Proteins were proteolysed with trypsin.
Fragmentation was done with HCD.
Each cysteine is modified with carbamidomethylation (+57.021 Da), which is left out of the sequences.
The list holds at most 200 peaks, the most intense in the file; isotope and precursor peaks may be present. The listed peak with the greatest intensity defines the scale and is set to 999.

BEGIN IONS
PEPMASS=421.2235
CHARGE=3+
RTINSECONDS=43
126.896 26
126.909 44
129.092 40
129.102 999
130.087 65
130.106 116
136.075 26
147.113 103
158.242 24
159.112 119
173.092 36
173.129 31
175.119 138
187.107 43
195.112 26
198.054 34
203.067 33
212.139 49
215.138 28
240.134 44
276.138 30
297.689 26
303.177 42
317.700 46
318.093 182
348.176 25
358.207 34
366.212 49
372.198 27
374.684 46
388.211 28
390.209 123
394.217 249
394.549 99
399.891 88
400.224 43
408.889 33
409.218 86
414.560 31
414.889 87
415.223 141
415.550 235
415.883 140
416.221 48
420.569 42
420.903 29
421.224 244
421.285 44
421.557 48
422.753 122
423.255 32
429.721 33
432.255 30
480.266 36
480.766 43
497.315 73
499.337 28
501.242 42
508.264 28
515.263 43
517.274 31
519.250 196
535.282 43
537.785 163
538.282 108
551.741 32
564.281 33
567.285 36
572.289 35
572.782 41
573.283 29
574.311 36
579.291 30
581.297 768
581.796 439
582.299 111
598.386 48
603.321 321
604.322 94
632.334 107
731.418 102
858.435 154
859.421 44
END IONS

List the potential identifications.
KM(ox)KPELEQSR (98%)

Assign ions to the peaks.
y1 (175.119) | b2-CH4SO (212.139) | b2 (276.138) | y3-H2O (372.198) | y3 (390.209) | prec-CH4SO(3+) (399.891) | prec-CH4SO(3+) M+1 (400.224) | prec-H2O(3+) (415.223) | prec-NH3(3+) (415.550) | prec-NH3(3+) M+1 (415.883) | prec-NH3(3+) M+2 (416.221) | prec(3+) (421.224) | prec(3+) M+1 (421.557) | y7(2+) (429.721) | y4-H2O (501.242) | y4 (519.250) | y9-CH4SO(2+) (535.282) | y9(2+) (567.285) | y5 (632.334) | y7 (858.435)

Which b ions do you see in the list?
b2.

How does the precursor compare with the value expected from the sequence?
Error -0.8 ppm vs. calculated m/z 421.2238.